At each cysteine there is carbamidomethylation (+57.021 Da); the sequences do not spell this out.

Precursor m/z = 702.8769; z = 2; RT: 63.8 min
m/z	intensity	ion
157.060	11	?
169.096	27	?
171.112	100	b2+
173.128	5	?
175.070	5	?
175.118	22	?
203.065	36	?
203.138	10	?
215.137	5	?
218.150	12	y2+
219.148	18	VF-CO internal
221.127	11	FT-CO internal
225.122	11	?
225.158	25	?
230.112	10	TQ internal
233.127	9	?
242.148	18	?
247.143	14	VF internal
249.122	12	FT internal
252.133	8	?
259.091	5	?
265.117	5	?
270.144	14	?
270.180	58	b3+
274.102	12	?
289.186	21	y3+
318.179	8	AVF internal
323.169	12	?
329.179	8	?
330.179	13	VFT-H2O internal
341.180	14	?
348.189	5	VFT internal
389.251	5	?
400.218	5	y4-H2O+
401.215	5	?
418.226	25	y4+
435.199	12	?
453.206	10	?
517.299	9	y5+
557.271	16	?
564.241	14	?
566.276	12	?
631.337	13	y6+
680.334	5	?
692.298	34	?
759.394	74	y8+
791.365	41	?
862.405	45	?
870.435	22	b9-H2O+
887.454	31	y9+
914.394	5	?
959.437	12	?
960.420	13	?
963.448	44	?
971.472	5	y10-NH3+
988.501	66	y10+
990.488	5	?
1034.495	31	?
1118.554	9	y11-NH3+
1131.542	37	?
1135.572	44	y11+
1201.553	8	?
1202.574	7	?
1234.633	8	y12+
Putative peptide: VAVFTQGANVEAAK (0.99)
Chemical formula: C62H101N17O20
Precursor mass error: -1.2 ppm
Bonds covered: 10 of 13
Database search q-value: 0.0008
Observed mass: 1403.739 Da
Order not fixed by the main ion series: V1-A2, G7-A8, A13-K14

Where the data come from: Protein digestion was performed with trypsin. The mass spectrometer used for acquisition was Q Exactive.